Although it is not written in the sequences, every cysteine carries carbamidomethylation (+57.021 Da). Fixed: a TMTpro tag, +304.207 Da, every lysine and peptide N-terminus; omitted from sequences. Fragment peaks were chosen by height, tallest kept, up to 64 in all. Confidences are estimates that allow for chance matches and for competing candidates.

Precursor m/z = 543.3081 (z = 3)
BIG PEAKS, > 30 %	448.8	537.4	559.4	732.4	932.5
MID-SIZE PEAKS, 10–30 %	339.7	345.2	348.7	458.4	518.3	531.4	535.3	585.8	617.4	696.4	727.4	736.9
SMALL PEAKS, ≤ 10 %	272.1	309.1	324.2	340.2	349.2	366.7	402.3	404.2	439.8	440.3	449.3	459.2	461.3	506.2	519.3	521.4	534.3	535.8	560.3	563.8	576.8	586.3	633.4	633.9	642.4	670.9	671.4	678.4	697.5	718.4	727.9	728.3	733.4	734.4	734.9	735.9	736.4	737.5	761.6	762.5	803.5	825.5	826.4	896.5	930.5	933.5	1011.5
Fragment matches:
345.2 y3 +GIR
458.4 y4 +I
559.4 y5 +T
696.4 y6 +H
348.7 y6 2+
825.5 y7 +E
896.5 y8 +A
448.8 y8 2+
1011.5 y9 +D
506.2 y9 2+
461.3 b2 +GV
518.3 b3 +G
617.4 b4 +V
732.4 b5 +D
803.5 b6 +A
402.3 b6 2+
932.5 b7 +E
535.3 b8 2+ +H
585.8 b9 2+ +T
642.4 b10 2+ +I
670.9 b11 2+ +G
727.4 b12 2+ +I
678.4 y6-H2O
339.7 y6-H2O 2+
439.8 y8-H2O 2+
537.4 p-H2O 3+
459.2 y4 13C
519.3 b3 13C
560.3 y5 13C
697.5 y6 13C
733.4 b5 13C
826.4 y7 13C
933.5 b7 13C
Putative peptide: GVGVDAEHTIGIR [very high]
Matched intensity: 74% | Bond coverage: 11 of 12 | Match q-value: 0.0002 | Taxon: Streptomyces formicae

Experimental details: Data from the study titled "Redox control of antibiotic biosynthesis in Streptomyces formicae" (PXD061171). The sample was prepared from Streptomyces formicae. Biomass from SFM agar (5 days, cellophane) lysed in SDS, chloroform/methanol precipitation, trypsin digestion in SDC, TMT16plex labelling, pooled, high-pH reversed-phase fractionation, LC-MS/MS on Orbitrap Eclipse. Sample conditions: material: whole-cell biomass; medium: SFM agar; time: 5 days growth. Proteins were proteolysed with trypsin. Precursors were fragmented using CID; instrument: Orbitrap Eclipse. MS2 resolution: low (0.5 m/z tolerance).